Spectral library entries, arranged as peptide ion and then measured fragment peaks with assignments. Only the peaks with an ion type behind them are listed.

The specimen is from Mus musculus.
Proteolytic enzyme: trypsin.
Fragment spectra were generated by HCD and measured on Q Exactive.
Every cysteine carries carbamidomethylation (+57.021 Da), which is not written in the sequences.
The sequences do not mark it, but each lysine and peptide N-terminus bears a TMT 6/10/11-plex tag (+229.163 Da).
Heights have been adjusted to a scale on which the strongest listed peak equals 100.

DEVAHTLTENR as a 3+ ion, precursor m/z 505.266
- mz:110.072 int:100 <immonium H>
- mz:112.087 int:4 <immonium R-17>
- mz:158.093 int:5 <y1-17>
- mz:175.119 int:12 <y1>
- mz:181.109 int:3 <internal AH-28>
- mz:187.144 int:5 <internal TL-28>
- mz:197.128 int:2 <internal TL-18>
- mz:203.103 int:1 <internal TE-28>
- mz:209.104 int:4 <internal AH>
- mz:213.087 int:3 <internal TE-18>
- mz:215.140 int:2 <internal TL>
- mz:221.104 int:2 <internal HT-18>
- mz:230.170 int:6 <intact tag>
- mz:231.098 int:3 <internal TE>
- mz:239.114 int:3 <internal HT>
- mz:272.136 int:12 <y2-17>
- mz:289.162 int:22 <y2>
- mz:345.197 int:15 <b1>
- mz:391.206 int:5 <b5^2+>
- mz:418.205 int:3 <y3>
- mz:426.720 int:7 <y7-18^2+>
- mz:432.725 int:7 <b6-18^2+>
- mz:441.730 int:5 <b6^2+>
- mz:446.245 int:11 <a2>
- mz:474.240 int:48 <b2>
- mz:489.267 int:1 <b7-18^2+>
- mz:499.262 int:4 <p-18^3+>
- mz:502.226 int:2 <y4-17>
- mz:519.253 int:11 <y4>
- mz:545.314 int:8 <a3>
- mz:573.309 int:38 <b3>
- mz:614.328 int:2 <y5-18>
- mz:615.313 int:1 <y5-17>
- mz:616.351 int:6 <a4>
- mz:632.337 int:12 <y5>
- mz:644.346 int:45 <b4>
- mz:715.374 int:2 <y6-18>
- mz:733.384 int:13 <y6>
- mz:852.430 int:3 <y7-18>
- mz:870.442 int:2 <y7>
- mz:923.469 int:2 <y8-18>
Conf.: 99%